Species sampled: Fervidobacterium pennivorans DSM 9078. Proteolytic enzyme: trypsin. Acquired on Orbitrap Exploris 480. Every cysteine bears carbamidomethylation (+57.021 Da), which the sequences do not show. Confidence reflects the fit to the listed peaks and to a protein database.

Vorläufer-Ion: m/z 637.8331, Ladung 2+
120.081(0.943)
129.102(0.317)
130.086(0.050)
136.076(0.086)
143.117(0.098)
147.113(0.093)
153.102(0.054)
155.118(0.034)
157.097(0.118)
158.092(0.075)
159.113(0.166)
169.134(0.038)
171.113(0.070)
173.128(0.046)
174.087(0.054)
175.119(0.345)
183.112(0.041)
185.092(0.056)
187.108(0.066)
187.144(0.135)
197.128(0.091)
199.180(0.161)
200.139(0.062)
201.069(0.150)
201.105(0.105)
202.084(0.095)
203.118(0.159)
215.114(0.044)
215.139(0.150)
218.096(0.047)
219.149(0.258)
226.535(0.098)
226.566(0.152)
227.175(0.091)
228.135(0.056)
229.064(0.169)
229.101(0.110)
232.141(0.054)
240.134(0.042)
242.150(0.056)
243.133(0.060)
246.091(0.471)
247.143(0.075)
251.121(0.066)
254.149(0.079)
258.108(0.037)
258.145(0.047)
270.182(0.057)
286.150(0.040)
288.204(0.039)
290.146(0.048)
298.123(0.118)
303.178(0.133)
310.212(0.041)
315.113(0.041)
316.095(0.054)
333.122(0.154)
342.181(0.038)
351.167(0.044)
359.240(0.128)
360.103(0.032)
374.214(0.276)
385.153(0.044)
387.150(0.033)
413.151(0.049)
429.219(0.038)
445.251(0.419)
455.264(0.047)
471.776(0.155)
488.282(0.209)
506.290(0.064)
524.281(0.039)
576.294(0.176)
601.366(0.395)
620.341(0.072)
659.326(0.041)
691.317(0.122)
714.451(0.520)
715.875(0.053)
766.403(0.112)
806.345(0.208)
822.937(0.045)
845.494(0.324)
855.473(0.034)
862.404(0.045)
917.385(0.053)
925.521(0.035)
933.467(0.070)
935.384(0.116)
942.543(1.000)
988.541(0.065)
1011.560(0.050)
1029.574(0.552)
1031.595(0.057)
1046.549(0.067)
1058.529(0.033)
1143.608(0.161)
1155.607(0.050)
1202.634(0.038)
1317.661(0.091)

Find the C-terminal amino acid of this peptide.
R, that is, arginine.

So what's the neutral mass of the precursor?
The neutral mass is 1273.652 Da, from (m/z − 1.00728) × 2.

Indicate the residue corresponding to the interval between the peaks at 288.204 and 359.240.
The separation is 71.036, consistent with alanine (A) at residue mass 71.037.

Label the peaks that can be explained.
y1 +R (175.119); y2 +L (288.204); y3 +A (359.240); y4 +E (488.282); y5 +L (601.366); y6 +L (714.451); y7 +M (845.494); y8 +P (942.543); y8(2+) (471.776); y9 +S (1029.574); y10 +N (1143.608); b2 +MN (246.091); b3 +S (333.122); y1-NH3 (158.092); y8-NH3 (925.521); y9-H2O (1011.560); y9-H2O(2+) (506.290); b2-NH3 (229.064); b3-H2O (315.113); b3-NH3 (316.095); b4-NH3 (413.151); a2 (218.096); int(PML) (342.181); int(SPML) (429.219)

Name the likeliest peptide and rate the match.
MNSPMLLEALR (0.99)
Probable second peptide in the scan: GVIITLDDVTERVNLEK/3 at m/z 638.69, with y1 (147.113); b2 (157.097); b3 (270.182); y8 (988.541); y10 (1202.634); y11 (1317.661)